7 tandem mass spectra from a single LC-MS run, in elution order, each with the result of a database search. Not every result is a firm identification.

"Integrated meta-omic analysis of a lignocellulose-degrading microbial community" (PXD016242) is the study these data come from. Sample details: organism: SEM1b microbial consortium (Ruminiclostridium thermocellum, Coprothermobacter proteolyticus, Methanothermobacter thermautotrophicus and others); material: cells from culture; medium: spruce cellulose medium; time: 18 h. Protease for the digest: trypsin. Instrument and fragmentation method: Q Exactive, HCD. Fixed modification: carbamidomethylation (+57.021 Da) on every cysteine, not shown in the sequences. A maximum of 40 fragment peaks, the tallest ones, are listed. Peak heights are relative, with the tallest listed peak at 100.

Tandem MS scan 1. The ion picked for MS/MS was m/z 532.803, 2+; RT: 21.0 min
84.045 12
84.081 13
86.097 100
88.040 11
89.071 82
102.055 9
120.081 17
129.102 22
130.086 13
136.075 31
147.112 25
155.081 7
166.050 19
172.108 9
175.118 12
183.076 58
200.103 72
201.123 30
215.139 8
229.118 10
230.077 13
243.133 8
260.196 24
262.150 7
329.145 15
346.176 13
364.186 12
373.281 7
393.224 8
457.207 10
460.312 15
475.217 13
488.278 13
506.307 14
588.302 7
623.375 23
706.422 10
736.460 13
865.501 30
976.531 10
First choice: TKEM[+15.9949]VSILK
How sure: 0.85
Source protein: Large ribosomal subunit protein uL4 (rplD, F4LST6)
Peaks accounted for:
147.112 y1 +K
260.196 y2 +L
373.281 y3 +I
460.312 y4 +S
706.422 y6 +M[+15.9949]V
129.102 y1-H2O
130.086 y1-NH3
84.045 E-H2O immonium
84.081 K-NH3 immonium
86.097 L/I immonium
102.055 E immonium

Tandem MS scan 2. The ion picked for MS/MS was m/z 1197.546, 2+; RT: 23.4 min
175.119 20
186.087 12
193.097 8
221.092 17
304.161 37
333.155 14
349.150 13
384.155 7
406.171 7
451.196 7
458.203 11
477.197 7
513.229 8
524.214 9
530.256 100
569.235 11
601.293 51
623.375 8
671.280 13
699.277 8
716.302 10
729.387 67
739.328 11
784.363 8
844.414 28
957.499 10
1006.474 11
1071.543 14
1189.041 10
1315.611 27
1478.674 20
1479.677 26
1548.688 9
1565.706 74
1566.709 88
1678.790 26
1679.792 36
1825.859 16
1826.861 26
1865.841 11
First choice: no peptide assigned

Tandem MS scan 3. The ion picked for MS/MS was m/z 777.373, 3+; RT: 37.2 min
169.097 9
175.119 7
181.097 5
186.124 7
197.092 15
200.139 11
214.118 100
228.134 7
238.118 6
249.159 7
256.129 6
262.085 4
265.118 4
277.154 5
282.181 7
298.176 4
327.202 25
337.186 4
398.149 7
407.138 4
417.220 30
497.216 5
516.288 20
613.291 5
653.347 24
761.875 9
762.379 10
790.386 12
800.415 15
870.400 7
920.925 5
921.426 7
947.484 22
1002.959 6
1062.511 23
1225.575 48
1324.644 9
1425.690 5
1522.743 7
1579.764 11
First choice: no reliable match

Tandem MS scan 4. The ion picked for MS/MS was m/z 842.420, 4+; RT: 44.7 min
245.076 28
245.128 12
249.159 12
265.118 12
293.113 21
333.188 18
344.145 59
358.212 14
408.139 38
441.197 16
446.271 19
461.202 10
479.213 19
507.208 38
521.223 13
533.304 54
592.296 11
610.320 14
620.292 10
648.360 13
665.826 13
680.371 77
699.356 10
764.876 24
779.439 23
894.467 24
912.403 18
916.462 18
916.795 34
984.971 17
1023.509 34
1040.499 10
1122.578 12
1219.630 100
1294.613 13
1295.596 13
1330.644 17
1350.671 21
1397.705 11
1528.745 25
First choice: unidentified

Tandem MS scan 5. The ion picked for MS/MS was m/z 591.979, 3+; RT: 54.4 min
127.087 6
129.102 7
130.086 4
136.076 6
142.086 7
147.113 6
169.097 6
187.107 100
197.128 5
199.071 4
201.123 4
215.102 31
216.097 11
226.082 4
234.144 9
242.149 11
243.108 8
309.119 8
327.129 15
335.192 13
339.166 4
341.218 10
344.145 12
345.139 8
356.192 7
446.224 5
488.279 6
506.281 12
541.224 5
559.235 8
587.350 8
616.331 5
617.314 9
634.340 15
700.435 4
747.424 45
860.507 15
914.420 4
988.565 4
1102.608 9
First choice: none found

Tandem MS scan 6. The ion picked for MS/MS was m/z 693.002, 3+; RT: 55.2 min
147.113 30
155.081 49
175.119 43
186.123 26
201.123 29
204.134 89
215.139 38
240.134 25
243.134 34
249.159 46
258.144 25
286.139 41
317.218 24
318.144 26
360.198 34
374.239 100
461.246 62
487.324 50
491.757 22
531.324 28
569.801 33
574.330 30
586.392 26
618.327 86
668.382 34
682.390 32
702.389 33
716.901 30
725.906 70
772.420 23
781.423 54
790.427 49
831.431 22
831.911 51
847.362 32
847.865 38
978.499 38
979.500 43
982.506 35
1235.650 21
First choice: unidentified

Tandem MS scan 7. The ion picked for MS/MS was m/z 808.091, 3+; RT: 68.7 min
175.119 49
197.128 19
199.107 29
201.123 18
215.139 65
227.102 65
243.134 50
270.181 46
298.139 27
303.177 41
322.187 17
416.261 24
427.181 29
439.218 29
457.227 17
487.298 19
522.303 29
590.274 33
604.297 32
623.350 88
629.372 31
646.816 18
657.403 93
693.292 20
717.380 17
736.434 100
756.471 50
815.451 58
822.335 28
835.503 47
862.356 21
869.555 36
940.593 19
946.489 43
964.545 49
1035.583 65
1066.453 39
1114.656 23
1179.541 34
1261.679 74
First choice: no peptide assigned